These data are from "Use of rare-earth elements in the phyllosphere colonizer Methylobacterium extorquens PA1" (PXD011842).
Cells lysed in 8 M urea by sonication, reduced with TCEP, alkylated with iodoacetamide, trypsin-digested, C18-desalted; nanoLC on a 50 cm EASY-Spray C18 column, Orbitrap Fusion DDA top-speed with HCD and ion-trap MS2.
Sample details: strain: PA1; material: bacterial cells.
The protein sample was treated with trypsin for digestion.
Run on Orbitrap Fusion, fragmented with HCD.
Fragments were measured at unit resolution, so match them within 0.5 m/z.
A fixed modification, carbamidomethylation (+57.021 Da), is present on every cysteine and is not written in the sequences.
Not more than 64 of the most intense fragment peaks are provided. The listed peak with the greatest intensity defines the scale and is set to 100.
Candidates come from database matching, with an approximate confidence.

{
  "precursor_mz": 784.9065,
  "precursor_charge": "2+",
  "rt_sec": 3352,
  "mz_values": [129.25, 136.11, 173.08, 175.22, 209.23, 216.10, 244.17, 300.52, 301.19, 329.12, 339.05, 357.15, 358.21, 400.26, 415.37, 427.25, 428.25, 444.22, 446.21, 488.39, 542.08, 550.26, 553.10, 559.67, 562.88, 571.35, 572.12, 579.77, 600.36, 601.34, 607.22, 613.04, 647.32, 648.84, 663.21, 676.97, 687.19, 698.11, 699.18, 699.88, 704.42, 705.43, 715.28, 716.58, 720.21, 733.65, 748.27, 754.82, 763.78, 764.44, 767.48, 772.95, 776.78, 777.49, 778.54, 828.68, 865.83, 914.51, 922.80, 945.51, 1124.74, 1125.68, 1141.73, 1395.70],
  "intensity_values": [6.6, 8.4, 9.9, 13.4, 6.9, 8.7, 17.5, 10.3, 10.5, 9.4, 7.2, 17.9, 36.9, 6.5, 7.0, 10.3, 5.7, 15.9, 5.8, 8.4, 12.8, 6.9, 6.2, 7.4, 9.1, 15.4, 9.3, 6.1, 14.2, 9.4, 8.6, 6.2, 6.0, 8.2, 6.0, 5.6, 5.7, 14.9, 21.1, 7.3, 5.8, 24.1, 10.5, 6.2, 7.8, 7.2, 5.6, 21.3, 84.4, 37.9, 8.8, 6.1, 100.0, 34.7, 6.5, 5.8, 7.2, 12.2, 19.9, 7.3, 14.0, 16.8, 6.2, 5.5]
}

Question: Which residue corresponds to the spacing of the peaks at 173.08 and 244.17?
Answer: The observed gap, 71.09, agrees with the residue mass of alanine (A), 71.04.

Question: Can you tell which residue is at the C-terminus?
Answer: R, arginine.

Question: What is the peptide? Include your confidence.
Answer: (+43.01)-EALAPLTDDRPTAR
Confidence in the match: probable

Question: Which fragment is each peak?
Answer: 173.08 [b1], 175.22 [y1], 216.10 [a2], 244.17 [b2], 329.12 [a3 or y3-H2O], 339.05 [b3-H2O], 357.15 [b3], 400.26 [a4], 427.25 [y4-NH3], 444.22 [y4], 571.35 [y10++], 600.36 [y5], 607.22 [y11++], 698.11 [b13++], 699.18 [y13++], 715.28 [y6], 776.78 [parent-NH3++], 914.51 [y8-NH3], 1125.68 [b10], 1141.73 [y10]

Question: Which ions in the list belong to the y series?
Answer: y1, y4, y5, y6, y10, y11 and y13.